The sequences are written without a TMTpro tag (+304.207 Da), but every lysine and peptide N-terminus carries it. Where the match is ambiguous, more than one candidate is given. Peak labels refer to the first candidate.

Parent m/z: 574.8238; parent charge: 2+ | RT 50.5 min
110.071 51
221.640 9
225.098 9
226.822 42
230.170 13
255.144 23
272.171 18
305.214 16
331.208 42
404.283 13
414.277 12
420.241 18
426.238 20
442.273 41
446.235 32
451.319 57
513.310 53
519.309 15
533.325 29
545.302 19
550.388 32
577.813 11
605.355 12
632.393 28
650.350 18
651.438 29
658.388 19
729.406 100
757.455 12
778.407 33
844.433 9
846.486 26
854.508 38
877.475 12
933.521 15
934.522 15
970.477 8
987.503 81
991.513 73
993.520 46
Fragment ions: 272.171 -> y2 +PR, 729.406 -> y6, 420.241 -> b1 +N(deam), 519.309 -> b2 +V, 650.350 -> b3 +M, 778.407 -> b4 +Q, 877.475 -> b5 +V, 255.144 -> y2-NH3, 305.214 -> whole tag
Possible peptides:
* N(deam)VMQVPR (prob. 0.98)
Modified residues: deamidation on N1
Source protein: Large ribosomal subunit protein uL5 (rplE, Q6MJ25)
Organism: Bdellovibrio bacteriovorus
Measured neutral mass: 1147.633 Da
Stretches of unproven order: P6-R7

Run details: Protein cleavage by trypsin. Instrument used: Orbitrap Fusion Lumos.